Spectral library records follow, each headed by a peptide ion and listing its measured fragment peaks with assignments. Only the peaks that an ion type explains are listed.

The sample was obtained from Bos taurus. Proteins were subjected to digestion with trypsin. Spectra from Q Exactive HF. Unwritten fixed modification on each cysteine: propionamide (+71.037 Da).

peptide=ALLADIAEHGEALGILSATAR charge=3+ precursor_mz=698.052
157.133 100 a2
175.118 58 y1
185.128 88 b2
418.237 31 y4
505.270 88 y5
618.359 72 y6
648.351 34 y13 2+
788.466 90 y8
794.449 77 b16 2+
862.449 33 y17 2+
897.970 54 y18 2+
954.501 52 y19 2+
1120.580 31 b11
1158.638 41 y12
1191.590 36 b12
1361.696 35 b14
P(correct): 0.99

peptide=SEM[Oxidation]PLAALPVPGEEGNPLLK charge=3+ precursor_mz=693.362
147.113 14 y1
155.081 8 internal PG
169.133 22 internal PV-CO
183.149 14 internal PL-CO
197.128 12 internal PV
211.144 17 internal PL
260.197 10 y2
284.125 9 internal PGE
413.166 7 internal PGEE
466.302 9 internal PLAAL
470.331 17 y4
527.282 100 y10 2+
584.226 13 internal PGEEGN
641.397 11 y6
645.294 10 b6
698.308 9 b7-H2O
716.320 30 b7
770.439 13 y7
811.402 12 b8-H2O
829.408 46 b8
956.508 26 y9
1053.554 92 y10
1249.669 10 y12
P(correct): 0.90

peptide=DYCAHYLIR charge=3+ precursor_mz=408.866
86.097 100 immonium L/I
88.040 16 a1
110.072 14 immonium H
136.076 24 immonium Y
175.119 9 y1
251.102 34 a2
279.099 5 b2
351.208 12 y5 2+
383.151 4 internal CAH
386.727 7 y6 2+
401.287 8 y3
465.235 7 y7-NH3 2+
473.751 17 y7 2+
564.347 16 y4
701.405 6 y5
P(correct): 0.99

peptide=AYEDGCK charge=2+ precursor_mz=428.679
84.045 7 immonium E-H2O
84.081 16 immonium K-NH3
102.055 7 immonium E
129.102 34 y1-H2O
130.086 10 y1-NH3
136.075 100 immonium Y
147.112 27 y1
207.113 62 a2
235.105 6 b2
378.177 11 y3
493.205 17 y4
604.241 10 y5-H2O
622.247 15 y5
P(correct): 0.95

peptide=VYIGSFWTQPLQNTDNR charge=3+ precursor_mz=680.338
159.092 22 immonium W
175.118 29 y1
183.149 23 internal PL-CO
211.143 12 internal PL
235.144 50 a2
242.149 12 internal LQ
263.138 36 b2
289.162 44 y2
339.202 14 internal QPL
479.240 28 y8 2+
619.279 31 y5
747.333 40 y6
843.392 17 y7-NH3
860.425 14 y7
940.443 19 y8-NH3
957.472 100 y8
1186.567 15 y10
P(correct): 0.99